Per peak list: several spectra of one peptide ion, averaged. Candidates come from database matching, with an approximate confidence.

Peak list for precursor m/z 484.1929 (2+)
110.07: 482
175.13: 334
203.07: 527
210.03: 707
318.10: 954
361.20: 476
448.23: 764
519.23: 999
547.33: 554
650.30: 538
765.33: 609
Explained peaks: {"175.13": "y1 +R", "361.20": "y3 +AD", "448.23": "y4 +S", "519.23": "y5 +A", "650.30": "y6 +M", "765.33": "y7 +D", "203.07": "b2 +SD", "318.10": "b3 +D"}
Sequence: SDDMASADR
Assignment confidence: very high, 99%
Elemental formula: C35H58N12O18S | Calculated monoisotopic mass: 966.3713 Da | Intensity explained: 75% | Source protein: CaM kinase-like vesicle-associated protein (Camkv, Q63092) | Species: Rattus norvegicus | Stretches of unproven order: S1-D2, A7-D8

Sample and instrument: Origin (species): Rattus norvegicus. Peptide fragmentation: CID. MS2 resolution: low (0.5 m/z tolerance).